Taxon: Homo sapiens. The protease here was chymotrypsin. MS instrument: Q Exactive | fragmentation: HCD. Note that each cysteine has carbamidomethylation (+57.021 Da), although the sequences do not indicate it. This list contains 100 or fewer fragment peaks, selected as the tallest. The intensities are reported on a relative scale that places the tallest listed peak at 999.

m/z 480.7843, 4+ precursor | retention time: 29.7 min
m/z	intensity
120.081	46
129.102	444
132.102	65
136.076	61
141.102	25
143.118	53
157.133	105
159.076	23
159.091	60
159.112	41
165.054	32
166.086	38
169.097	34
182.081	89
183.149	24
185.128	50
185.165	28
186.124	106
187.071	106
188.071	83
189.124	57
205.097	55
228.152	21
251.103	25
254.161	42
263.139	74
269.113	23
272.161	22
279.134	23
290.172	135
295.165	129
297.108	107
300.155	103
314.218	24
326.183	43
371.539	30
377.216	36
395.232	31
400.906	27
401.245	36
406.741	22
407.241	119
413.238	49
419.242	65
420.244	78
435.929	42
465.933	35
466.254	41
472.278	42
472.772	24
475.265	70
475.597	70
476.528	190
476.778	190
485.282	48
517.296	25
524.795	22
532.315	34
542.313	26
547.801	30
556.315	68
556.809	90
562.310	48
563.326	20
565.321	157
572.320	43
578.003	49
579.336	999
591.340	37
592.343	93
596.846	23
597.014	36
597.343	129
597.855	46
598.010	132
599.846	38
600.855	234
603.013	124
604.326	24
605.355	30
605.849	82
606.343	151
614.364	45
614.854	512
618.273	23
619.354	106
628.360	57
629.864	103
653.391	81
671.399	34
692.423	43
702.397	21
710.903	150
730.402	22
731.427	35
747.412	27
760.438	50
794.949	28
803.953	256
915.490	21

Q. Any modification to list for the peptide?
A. No, nothing to report.

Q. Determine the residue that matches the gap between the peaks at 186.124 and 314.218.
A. The observed gap, 128.094, agrees with the residue mass of lysine (K), 128.095.

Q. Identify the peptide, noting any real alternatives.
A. KGKSVDAIRSSVIPRHGL [firm, 99%]

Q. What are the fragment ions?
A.
y1	132.102
int(AI-CO)	157.133
int(DA-CO)	159.076
b2-NH3	169.097
int(AI)	185.128
b2	186.124
int(DA)	187.071
y2	189.124
int(PR)	254.161
y5^2+	290.172
int(DAI)	300.155
b3	314.218
y3	326.183
b11^3+	377.216
y12^3+	435.929
p-NH3^4+	476.528
p-NH3^4+ isotope	476.778
b15^3+	532.315
b11-H2O^2+	556.315
b11-NH3^2+	556.809
y5-NH3	562.310
b11^2+	565.321
b16^3+	578.003
y5	579.336
b17^3+	597.014
y17^3+	598.010
b12-H2O^2+	605.849
b12-NH3^2+	606.343
b12^2+	614.854
y12^2+	653.391
b13^2+	671.399
y6	692.423
y13-NH3^2+	702.397
y13^2+	710.903
y14^2+	760.438
y15-H2O^2+	794.949
y15^2+	803.953

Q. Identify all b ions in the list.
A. b2, b3, b11, b12, b13, b15, b16 and b17.

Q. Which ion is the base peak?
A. Ion y5 is the peak at m/z 579.336: the last 5 residues (PRHGL), charge 1+.